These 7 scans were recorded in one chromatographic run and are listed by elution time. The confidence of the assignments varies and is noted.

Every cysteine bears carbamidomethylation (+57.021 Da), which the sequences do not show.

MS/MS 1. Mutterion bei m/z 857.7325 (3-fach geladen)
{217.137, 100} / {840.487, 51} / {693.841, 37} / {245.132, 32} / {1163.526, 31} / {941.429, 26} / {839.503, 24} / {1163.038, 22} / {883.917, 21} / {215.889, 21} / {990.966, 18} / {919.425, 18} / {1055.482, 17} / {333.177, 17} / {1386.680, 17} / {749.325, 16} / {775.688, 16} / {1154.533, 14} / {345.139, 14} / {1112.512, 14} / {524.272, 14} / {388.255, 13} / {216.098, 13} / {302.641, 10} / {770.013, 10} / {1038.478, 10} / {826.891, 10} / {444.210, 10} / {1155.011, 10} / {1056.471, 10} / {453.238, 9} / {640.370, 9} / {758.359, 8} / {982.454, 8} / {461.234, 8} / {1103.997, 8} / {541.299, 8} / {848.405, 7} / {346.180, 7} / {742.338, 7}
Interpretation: MLTNEVDNHEPRVDAVCQQGEK at M+2 - almost certain
Theoretical neutral mass: 2568.1697 Da
Share of listed intensity explained: 67%
Order not shown by the fragments: M1-L2, E5-V6, P11-D14, G20-K22
Ion assignments:
{217.137, 100} = a_2 / {840.487, 51} = ? / {693.841, 37} = y_12^2 / {245.132, 32} = b_2 / {1163.526, 31} = ? / {941.429, 26} = y_16^2 / {839.503, 24} = ? / {1163.038, 22} = y_20^2 / {883.917, 21} = y_15^2 / {215.889, 21} = ? / {990.966, 18} = b_17^2 / {919.425, 18} = y_8 / {1055.482, 17} = y_18^2 / {333.177, 17} = y_3 / {1386.680, 17} = y_12 / {749.325, 16} = y_6 / {775.688, 16} = y_20^3 / {1154.533, 14} = y_20-NH3^2 / {345.139, 14} = int(TNE) / {1112.512, 14} = y_19^2 / {524.272, 14} = ? / {388.255, 13} = ? / {216.098, 13} = int(TN) / {302.641, 10} = ? / {770.013, 10} = ? / {1038.478, 10} = ? / {826.891, 10} = y_14^2 / {444.210, 10} = y_4-NH3 / {1155.011, 10} = ? / {1056.471, 10} = ? / {453.238, 9} = ? / {640.370, 9} = ? / {758.359, 8} = y_13^2 / {982.454, 8} = b_17-NH3^2 / {461.234, 8} = y_4 / {1103.997, 8} = y_19-NH3^2 / {541.299, 8} = ? / {848.405, 7} = y_7 / {346.180, 7} = b_3 / {742.338, 7} = ?

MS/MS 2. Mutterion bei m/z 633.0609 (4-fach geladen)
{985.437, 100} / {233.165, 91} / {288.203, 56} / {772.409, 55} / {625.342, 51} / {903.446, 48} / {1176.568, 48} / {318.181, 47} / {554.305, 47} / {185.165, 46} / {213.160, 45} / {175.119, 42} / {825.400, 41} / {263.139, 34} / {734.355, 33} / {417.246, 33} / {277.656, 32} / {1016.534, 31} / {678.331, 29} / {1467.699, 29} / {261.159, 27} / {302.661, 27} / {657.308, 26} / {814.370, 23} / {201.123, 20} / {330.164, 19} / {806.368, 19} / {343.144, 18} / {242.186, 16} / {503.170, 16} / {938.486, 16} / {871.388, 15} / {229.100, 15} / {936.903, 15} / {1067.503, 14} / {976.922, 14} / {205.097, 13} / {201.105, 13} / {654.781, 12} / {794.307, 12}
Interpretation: IFGLKPMNCPGHCLMFAHELR at M+1 - almost certain
Theoretical neutral mass: 2527.2109 Da
Share of listed intensity explained: 74%
Order not shown by the fragments: I1-F2, L4-K5, P10-G11
Ion assignments:
{985.437, 100} = y_16^2 / {233.165, 91} = a_2 / {288.203, 56} = y_2 / {772.409, 55} = y_6 / {625.342, 51} = y_5 / {903.446, 48} = y_7 / {1176.568, 48} = y_9 / {318.181, 47} = b_3 / {554.305, 47} = y_4 / {185.165, 46} = ? / {213.160, 45} = ? / {175.119, 42} = y_1 / {825.400, 41} = ? / {263.139, 34} = ? / {734.355, 33} = y_12^2 / {417.246, 33} = y_3 / {277.656, 32} = y_4^2 / {1016.534, 31} = y_8 / {678.331, 29} = ? / {1467.699, 29} = y_12 / {261.159, 27} = b_2 / {302.661, 27} = ? / {657.308, 26} = y_10^2 / {814.370, 23} = y_13^2 / {201.123, 20} = ? / {330.164, 19} = ? / {806.368, 19} = ? / {343.144, 18} = int(PMN) / {242.186, 16} = int(LK) / {503.170, 16} = int(PMNC) / {938.486, 16} = ? / {871.388, 15} = y_14^2 / {229.100, 15} = int(PM) / {936.903, 15} = y_15^2 / {1067.503, 14} = ? / {976.922, 14} = y_16-NH3^2 / {205.097, 13} = int(FG) / {201.105, 13} = int(PM-CO) / {654.781, 12} = ? / {794.307, 12} = ?

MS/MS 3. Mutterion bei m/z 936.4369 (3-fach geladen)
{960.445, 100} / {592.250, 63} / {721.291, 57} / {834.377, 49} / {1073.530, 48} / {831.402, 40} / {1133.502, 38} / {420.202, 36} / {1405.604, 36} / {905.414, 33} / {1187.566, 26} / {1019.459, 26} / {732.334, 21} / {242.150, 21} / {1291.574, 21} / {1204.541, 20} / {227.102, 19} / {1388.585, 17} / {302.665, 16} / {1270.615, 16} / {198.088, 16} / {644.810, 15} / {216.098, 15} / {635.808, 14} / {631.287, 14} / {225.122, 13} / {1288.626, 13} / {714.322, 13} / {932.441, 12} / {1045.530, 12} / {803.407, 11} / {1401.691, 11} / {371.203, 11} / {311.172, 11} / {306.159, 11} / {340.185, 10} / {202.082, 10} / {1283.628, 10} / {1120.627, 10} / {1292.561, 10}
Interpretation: RVDEMTVEINTLNSANNALEGDNMR at M+1 - more likely than not; or RVDEMTVEINTLN[Deamidated]SANNALEGDNMR - less likely
Either deamidation, or the instrument picked a heavier isotope.
Ion assignments for the leading candidate:
{960.445, 100} = b_8 / {592.250, 63} = y_5 / {721.291, 57} = y_6 / {834.377, 49} = y_7 / {1073.530, 48} = b_9 / {831.402, 40} = b_7 / {1133.502, 38} = y_10 / {420.202, 36} = y_3 / {1405.604, 36} = y_13 / {905.414, 33} = y_8 / {1187.566, 26} = b_10 / {1019.459, 26} = y_9 / {732.334, 21} = b_6 / {242.150, 21} = ? / {1291.574, 21} = y_12 / {1204.541, 20} = y_11 / {227.102, 19} = ? / {1388.585, 17} = y_13-NH3 / {302.665, 16} = ? / {1270.615, 16} = b_11-H2O / {198.088, 16} = int(NT-H2O) / {644.810, 15} = b_11^2 / {216.098, 15} = int(NT) / {635.808, 14} = b_11-H2O^2 / {631.287, 14} = b_5 / {225.122, 13} = ? / {1288.626, 13} = b_11 / {714.322, 13} = b_6-H2O / {932.441, 12} = ? / {1045.530, 12} = a_9 / {803.407, 11} = a_7 / {1401.691, 11} = b_12 / {371.203, 11} = b_3 / {311.172, 11} = ? / {306.159, 11} = y_2 / {340.185, 10} = ? / {202.082, 10} = int(NS) / {1283.628, 10} = ? / {1120.627, 10} = ? / {1292.561, 10} = ?

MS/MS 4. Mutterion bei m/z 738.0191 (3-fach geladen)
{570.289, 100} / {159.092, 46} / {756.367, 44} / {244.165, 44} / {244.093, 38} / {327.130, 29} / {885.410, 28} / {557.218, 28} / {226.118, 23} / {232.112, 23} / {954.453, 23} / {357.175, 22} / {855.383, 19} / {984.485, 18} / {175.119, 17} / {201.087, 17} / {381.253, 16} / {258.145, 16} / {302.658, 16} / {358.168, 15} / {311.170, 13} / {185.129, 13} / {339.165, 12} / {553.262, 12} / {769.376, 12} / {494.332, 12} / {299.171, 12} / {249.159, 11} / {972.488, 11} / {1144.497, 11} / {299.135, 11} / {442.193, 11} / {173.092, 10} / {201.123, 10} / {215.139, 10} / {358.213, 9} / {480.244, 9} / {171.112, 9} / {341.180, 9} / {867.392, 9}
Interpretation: LGQPQSEDVLCVEWPDNPK at M+1 - almost certain
Theoretical neutral mass: 2210.0314 Da
Share of listed intensity explained: 58%
Order not shown by the fragments: L1-G2, P4-D8, L10-C11, P15-N17, P18-K19
Ion assignments:
{570.289, 100} = y_5 / {159.092, 46} = imm. W / {756.367, 44} = y_6 / {244.165, 44} = y_2 / {244.093, 38} = ? / {327.130, 29} = int(PDN) / {885.410, 28} = y_7 / {557.218, 28} = int(PQSED) / {226.118, 23} = int(QP) / {232.112, 23} = ? / {954.453, 23} = b_9 / {357.175, 22} = ? / {855.383, 19} = b_8 / {984.485, 18} = y_8 / {175.119, 17} = ? / {201.087, 17} = ? / {381.253, 16} = ? / {258.145, 16} = ? / {302.658, 16} = ? / {358.168, 15} = ? / {311.170, 13} = ? / {185.129, 13} = ? / {339.165, 12} = ? / {553.262, 12} = y_5-NH3 / {769.376, 12} = ? / {494.332, 12} = ? / {299.171, 12} = b_3 / {249.159, 11} = ? / {972.488, 11} = ? / {1144.497, 11} = ? / {299.135, 11} = ? / {442.193, 11} = int(PQSE) / {173.092, 10} = ? / {201.123, 10} = ? / {215.139, 10} = ? / {358.213, 9} = ? / {480.244, 9} = ? / {171.112, 9} = b_2 / {341.180, 9} = y_3-NH3 / {867.392, 9} = y_7-H2O

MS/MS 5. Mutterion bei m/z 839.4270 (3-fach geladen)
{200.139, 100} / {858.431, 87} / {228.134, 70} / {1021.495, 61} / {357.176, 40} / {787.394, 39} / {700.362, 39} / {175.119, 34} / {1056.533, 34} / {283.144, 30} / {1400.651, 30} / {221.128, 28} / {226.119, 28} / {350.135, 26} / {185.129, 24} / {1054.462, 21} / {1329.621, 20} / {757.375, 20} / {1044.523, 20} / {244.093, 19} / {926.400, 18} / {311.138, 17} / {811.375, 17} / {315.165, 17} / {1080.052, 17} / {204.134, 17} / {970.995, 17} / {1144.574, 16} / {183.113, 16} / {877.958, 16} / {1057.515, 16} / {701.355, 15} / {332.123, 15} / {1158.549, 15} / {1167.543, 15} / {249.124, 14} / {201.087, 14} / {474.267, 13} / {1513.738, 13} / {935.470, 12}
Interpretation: NLEAFADKLIAGNHYASPEVAER at M+1 - almost certain
Theoretical neutral mass: 2514.2503 Da
Share of listed intensity explained: 68%
Order not shown by the fragments: N1-L2, K8-L9, G12-N13, P18-E19, V20-E22
Ion assignments:
{200.139, 100} = a_2 / {858.431, 87} = y_8 / {228.134, 70} = b_2 / {1021.495, 61} = y_9 / {357.176, 40} = b_3 / {787.394, 39} = y_7 / {700.362, 39} = y_6 / {175.119, 34} = y_1 / {1056.533, 34} = ? / {283.144, 30} = ? / {1400.651, 30} = y_13 / {221.128, 28} = ? / {226.119, 28} = ? / {350.135, 26} = ? / {185.129, 24} = int(IA) / {1054.462, 21} = ? / {1329.621, 20} = y_12 / {757.375, 20} = y_14^2 / {1044.523, 20} = y_19^2 / {244.093, 19} = ? / {926.400, 18} = ? / {311.138, 17} = ? / {811.375, 17} = ? / {315.165, 17} = int(ADK) / {1080.052, 17} = y_20^2 / {204.134, 17} = ? / {970.995, 17} = y_18^2 / {1144.574, 16} = y_21^2 / {183.113, 16} = ? / {877.958, 16} = y_16^2 / {1057.515, 16} = ? / {701.355, 15} = ? / {332.123, 15} = ? / {1158.549, 15} = y_10 / {1167.543, 15} = ? / {249.124, 14} = ? / {201.087, 14} = int(EA) / {474.267, 13} = y_4 / {1513.738, 13} = y_14 / {935.470, 12} = y_17^2

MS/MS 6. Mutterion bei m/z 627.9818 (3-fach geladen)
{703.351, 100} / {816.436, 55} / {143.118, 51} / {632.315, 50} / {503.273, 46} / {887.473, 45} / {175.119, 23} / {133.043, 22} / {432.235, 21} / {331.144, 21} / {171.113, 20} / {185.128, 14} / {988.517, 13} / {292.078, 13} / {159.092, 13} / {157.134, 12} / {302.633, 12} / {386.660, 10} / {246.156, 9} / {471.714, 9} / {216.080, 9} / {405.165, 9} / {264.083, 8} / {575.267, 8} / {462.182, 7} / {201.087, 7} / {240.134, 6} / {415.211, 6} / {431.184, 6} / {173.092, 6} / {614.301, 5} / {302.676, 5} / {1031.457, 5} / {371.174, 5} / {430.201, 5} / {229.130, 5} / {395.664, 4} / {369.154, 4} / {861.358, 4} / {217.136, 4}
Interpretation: ALCMISNTTAIAEAWAR at M+3 - about even; or ALCM[Oxidation]IANTTAIAEAWAR at M+3 - less likely
More than one peptide fits the precursor and some of the fragments.
Ion assignments for the leading candidate:
{703.351, 100} = y_6 / {816.436, 55} = y_7 / {143.118, 51} = ? / {632.315, 50} = y_5 / {503.273, 46} = y_4 / {887.473, 45} = y_8 / {175.119, 23} = y_1 / {133.043, 22} = imm. C(cam) / {432.235, 21} = y_3 / {331.144, 21} = ? / {171.113, 20} = ? / {185.128, 14} = b_2 / {988.517, 13} = y_9 / {292.078, 13} = int(CM) / {159.092, 13} = imm. W / {157.134, 12} = a_2 / {302.633, 12} = ? / {386.660, 10} = ? / {246.156, 9} = y_2 / {471.714, 9} = ? / {216.080, 9} = ? / {405.165, 9} = int(LCM) / {264.083, 8} = int(CM-CO) / {575.267, 8} = ? / {462.182, 7} = ? / {201.087, 7} = int(AE) / {240.134, 6} = ? / {415.211, 6} = y_3-NH3 / {431.184, 6} = ? / {173.092, 6} = int(TA) / {614.301, 5} = y_5-H2O / {302.676, 5} = ? / {1031.457, 5} = ? / {371.174, 5} = ? / {430.201, 5} = ? / {229.130, 5} = y_2-NH3 / {395.664, 4} = ? / {369.154, 4} = ? / {861.358, 4} = ? / {217.136, 4} = ?

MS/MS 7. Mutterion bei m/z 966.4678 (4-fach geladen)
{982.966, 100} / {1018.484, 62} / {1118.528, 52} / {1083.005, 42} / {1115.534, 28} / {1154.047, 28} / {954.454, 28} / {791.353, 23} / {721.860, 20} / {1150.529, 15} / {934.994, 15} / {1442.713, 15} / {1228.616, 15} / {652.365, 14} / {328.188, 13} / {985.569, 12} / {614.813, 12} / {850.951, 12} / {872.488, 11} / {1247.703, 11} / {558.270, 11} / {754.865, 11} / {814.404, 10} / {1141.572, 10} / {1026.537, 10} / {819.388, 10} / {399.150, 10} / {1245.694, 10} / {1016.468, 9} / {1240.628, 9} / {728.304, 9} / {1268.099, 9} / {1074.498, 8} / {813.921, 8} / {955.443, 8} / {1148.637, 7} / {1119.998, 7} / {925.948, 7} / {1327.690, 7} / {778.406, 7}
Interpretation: AMVDSMRPGAVIVDLAAEAGGNVETTRPGEMYVGGANR at M+1 - highly likely
Theoretical neutral mass: 3860.8608 Da
Share of listed intensity explained: 77%
Order not shown by the fragments: A1-R7, P8-A10, N22-V23, T25-R27, P28-R38
Ion assignments:
{982.966, 100} = y_19^2 / {1018.484, 62} = y_20^2 / {1118.528, 52} = y_22^2 / {1083.005, 42} = y_21^2 / {1115.534, 28} = b_11 / {1154.047, 28} = y_23^2 / {954.454, 28} = y_18^2 / {791.353, 23} = b_7 / {721.860, 20} = b_14^2 / {1150.529, 15} = y_11 / {934.994, 15} = ? / {1442.713, 15} = b_14 / {1228.616, 15} = b_12 / {652.365, 14} = ? / {328.188, 13} = int(IVD) / {985.569, 12} = ? / {614.813, 12} = b_12^2 / {850.951, 12} = ? / {872.488, 11} = ? / {1247.703, 11} = ? / {558.270, 11} = b_11^2 / {754.865, 11} = y_14^2 / {814.404, 10} = ? / {1141.572, 10} = ? / {1026.537, 10} = ? / {819.388, 10} = y_15^2 / {399.150, 10} = ? / {1245.694, 10} = ? / {1016.468, 9} = b_10 / {1240.628, 9} = ? / {728.304, 9} = ? / {1268.099, 9} = y_25^2 / {1074.498, 8} = y_21-NH3^2 / {813.921, 8} = b_16^2 / {955.443, 8} = ? / {1148.637, 7} = ? / {1119.998, 7} = ? / {925.948, 7} = y_17^2 / {1327.690, 7} = b_13 / {778.406, 7} = b_15^2

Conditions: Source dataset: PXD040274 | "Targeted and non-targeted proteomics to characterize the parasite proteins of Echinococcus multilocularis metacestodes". Sample species: Echinococcus multilocularis. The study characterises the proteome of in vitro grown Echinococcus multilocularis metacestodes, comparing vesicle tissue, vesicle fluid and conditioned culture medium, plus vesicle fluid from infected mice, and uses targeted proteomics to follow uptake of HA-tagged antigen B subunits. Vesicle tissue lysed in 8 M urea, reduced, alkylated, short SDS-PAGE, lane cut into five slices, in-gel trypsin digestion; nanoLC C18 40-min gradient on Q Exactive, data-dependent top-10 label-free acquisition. The peptides come from proteins digested with trypsin. Ion dissociation was performed by HCD.